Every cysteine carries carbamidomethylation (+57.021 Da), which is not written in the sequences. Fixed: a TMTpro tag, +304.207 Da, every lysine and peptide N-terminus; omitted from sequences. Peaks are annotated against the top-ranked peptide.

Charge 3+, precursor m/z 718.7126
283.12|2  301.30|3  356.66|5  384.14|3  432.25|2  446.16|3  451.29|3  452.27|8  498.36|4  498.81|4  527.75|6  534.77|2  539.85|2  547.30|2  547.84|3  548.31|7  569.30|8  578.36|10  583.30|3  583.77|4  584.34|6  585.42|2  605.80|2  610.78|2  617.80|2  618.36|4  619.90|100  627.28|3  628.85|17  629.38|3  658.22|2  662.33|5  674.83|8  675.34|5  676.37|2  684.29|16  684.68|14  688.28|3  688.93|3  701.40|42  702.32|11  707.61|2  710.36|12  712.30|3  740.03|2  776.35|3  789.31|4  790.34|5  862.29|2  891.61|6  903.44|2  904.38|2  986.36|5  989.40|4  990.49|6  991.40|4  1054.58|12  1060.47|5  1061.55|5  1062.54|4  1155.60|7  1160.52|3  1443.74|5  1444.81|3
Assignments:
356.66 → b4++
432.25 → y3+
498.36 → b7++
547.30 → y4+
547.84 → b8++
583.30 → b9++
584.34 → b3+
585.42 → b3+ isotope
658.22 → y5-H2O+
674.83 → b11-NH3++ or b11-H2O++
684.29 → a4+
712.30 → b4+
789.31 → y6+
989.40 → y8+
990.49 → b16++
1060.47 → y9+
Top hit: AAHQPDAVASIIEDWAR, probable, 90%
Chemical formula: C89[13C]7H149N25[15N]2O29; Monoisotopic mass: 2153.1190 Da; Precursor mass error: -1.4 ppm; Bond coverage: 9 of 16; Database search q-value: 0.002; Source protein: Transcriptional regulator, MarR family (KY5_1490c, A0A291Q4Q1); Taxon: Streptomyces formicae; Order not shown by the fragments: A1-H3, P5-A7, S10-I11, I12-E13, W15-A16

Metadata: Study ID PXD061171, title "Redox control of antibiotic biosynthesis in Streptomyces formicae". Sample organism: Streptomyces formicae. Sample details: material: whole-cell biomass; medium: SFM agar; time: 5 days growth. Enzymatic digestion was performed using trypsin. Instrument: Orbitrap Eclipse; fragmentation: CID. Fragments were measured at unit resolution, so match them within 0.5 m/z.